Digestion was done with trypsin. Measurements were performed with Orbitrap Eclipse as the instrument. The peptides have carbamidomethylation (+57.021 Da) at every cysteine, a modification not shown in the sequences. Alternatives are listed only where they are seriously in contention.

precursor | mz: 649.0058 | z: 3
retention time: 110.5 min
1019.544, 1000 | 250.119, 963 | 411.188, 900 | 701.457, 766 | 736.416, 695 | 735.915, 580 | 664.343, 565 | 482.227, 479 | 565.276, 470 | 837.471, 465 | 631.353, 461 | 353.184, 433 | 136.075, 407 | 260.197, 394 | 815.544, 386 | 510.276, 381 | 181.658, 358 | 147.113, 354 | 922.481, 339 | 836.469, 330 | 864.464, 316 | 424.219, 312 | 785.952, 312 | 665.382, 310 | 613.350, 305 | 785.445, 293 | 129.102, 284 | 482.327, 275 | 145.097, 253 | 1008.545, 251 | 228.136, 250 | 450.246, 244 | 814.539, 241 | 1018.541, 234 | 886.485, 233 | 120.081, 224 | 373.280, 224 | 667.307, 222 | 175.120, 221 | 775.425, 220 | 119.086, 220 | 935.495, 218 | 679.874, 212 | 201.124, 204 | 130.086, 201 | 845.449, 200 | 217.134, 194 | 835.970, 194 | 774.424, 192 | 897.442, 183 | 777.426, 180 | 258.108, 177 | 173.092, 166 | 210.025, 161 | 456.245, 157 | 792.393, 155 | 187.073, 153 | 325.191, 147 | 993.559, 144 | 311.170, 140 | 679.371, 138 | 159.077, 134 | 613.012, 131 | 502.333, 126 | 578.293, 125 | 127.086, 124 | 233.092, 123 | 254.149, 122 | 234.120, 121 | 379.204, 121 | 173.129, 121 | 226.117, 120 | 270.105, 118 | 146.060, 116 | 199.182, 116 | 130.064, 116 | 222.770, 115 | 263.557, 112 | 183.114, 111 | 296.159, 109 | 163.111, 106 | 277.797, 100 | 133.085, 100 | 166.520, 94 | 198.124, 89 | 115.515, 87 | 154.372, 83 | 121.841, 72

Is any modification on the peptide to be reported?
No, there is none to report.

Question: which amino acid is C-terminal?
Arginine, R.

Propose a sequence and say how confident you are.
{"EVVQPGTEGLASLVDAFGR": "99%"}

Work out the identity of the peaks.
120.081 [imm. F]; 175.120 [y1]; 201.124 [a2]; 379.204 [y3]; 424.219 [y8-NH3++]; 450.246 [y4]; 456.245 [b4]; 565.276 [y5]; 664.343 [y6]; 777.426 [y7]; 864.464 [y8]; 897.442 [b9]; 935.495 [y9]

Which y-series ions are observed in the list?
y1, y3, y4, y5, y6, y7, y8 and y9.

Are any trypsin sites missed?
Missed cleavages: none.

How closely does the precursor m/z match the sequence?
Taking 649.0057 as the calculated m/z, the error equals +0.2 ppm.

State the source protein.
Dephospho-CoA kinase (coaE, P9WPA3), residues 37 to 55.